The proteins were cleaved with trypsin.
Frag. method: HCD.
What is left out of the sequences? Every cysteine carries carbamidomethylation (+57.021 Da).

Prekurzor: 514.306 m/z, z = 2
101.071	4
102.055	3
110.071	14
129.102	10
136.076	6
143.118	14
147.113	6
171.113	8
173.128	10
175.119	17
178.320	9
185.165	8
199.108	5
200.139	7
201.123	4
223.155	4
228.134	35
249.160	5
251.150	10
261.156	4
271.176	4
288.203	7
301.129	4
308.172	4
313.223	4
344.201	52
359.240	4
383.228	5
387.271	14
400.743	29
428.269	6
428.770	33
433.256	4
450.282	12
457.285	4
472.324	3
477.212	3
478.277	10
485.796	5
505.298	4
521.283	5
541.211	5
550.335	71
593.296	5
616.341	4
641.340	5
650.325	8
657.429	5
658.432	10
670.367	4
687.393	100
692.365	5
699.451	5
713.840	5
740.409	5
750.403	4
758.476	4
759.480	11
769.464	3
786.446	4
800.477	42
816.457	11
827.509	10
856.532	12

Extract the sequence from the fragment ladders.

For the precursor at m/z 514.306 in charge state 2+, the neutral mass is 1026.597 Da.

y ions, from the C-terminus, starting at water plus a proton (19.018):
y1 175.119: +156.101 = R
y2 288.203: +113.084 = L/I
y3 387.271: +99.068 = V
y4 550.335: +163.064 = Y
y5 687.393: +137.058 = H
y6 800.477: +113.084 = L/I
From the last y ion up to MH+: 227.13 = a gap that could be A + R, or L/I + N, or Q + V

With a proton (1.007) as the starting point, the b ladder from the N-terminus reads:
b ion 228.134: +227.127 = a gap that could be A + R, or L/I + N, or Q + V
b ion 478.277: +250.143 = a gap that could be H + L/I
b ion 641.340: +163.063 = Y
b ion 740.409: +99.069 = V
Subtracting water and the last b ion from MH+: 269.19 = a gap that could be L/I + R

Sequence with mass gaps: <227.127>LHYVLR. Read L as L or I.

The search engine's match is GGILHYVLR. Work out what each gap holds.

227.127 = GGI (calculated 227.127)
Total: 1026.597 Da calculated, 1026.597 Da from the precursor.

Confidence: confident, 99%
Assignments:
y1	175.119
y2	288.203
y3	387.271
y4	550.335
y5	687.393
y5^2	344.201
y6	800.477
y6^2	400.743
y7^2	457.285
y8^2	485.796
b3	228.134
b5	478.277
b6	641.340
b7	740.409
y2-NH3	271.176
y5-NH3	670.367
a3	200.139
a5	450.282
precursor-H2O^2	505.298
internal-GI-CO	143.118
internal-GI	171.113
internal-LH-CO	223.155
internal-LH	251.150
internal-HY	301.129
Imm-H	110.071
Imm-Y	136.076